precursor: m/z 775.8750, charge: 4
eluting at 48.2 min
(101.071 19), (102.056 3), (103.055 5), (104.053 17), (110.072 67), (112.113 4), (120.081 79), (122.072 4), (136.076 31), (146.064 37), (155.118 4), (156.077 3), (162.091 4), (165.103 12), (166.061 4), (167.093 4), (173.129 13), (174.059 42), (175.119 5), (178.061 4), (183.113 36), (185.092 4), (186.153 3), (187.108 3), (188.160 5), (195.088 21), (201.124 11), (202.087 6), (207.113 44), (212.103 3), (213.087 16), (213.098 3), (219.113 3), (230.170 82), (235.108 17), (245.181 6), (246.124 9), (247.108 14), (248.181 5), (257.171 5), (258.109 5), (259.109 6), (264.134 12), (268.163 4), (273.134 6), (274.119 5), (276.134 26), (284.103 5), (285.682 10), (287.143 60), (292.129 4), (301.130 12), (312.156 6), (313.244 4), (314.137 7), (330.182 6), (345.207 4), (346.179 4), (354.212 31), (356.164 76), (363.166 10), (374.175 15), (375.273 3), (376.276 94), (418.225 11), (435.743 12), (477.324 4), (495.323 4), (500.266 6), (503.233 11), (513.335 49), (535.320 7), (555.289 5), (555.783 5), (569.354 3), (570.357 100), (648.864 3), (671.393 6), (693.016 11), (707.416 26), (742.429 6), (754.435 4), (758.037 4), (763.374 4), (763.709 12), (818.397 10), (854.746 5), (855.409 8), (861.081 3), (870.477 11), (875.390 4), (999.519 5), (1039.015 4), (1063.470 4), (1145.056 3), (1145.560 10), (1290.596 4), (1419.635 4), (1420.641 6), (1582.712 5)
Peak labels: y1 (376.276), y2 (513.335), y2 2+ (257.171), y3 (570.357), y3 2+ (285.682), y4 (707.416), y4 2+ (354.212), y5 (870.477), y5 2+ (435.743), y6 (999.519), y6 2+ (500.266), y15 2+ (1039.015), y15 3+ (693.016), y17 2+ (1145.056), y17 3+ (763.709), b1 (174.059), b2 (287.143), b3 (374.175), y2-H2O (495.323), y7-H2O 2+ (555.289), y7-NH3 2+ (555.783), b3-H2O (356.164), b4-H2O (503.233), a1 (146.064), a3 (346.179), int HG-CO (167.093), int LS-CO (173.129), int LS-H2O (183.113), int PD-CO (185.092), int SV (187.108), int HG (195.088), int LS (201.124), int SF-CO (207.113), int PD (213.087), int SF (235.108), int QE (258.109), int QY-CO (264.134), int YH-CO (273.134), int FQ (276.134), int QY (292.129), int YH (301.130), int PDV (312.156), int SFQ (363.166), Q immonium (101.071), E immonium (102.056), M immonium (104.053), H immonium (110.072), F immonium (120.081), Y immonium (136.076), tag ion (230.170)
Interpretation: [Acetyl]-MLSFQYPDVYRDETSVQEYHGHK[TMT6plex]
How sure: high, 99%
Mods: acetylation on the N-terminus and a TMT 6/10/11-plex tag on K23
Chemical formula: C136[13C]4H203N34[15N]O43S
Monoisotopic mass: 3099.4599 Da
Intensity explained: 82%
Bond coverage: 11 of 22
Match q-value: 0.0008
Protein: Prolyl endopeptidase (Prep, Q9QUR6)
Position in protein: 1-23
Observed mass: 3099.471 Da
Order not fixed by the main ion series: F4-Y6, P7-D8, V9-Q17

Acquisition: Biological source: Mus musculus. Sample details: strain: C57BL/6 background; material: tibialis anterior muscle; health: mixed: healthy and Duchenne muscular dystrophy models; time: 16 weeks of age; multiplexed genotypes: wild type, mdx, mdx52 (3 mice each); fraction: IEF fraction 61. The enzyme used for digestion was trypsin. Spectra were acquired by HCD fragmentation; the instrument was Q Exactive.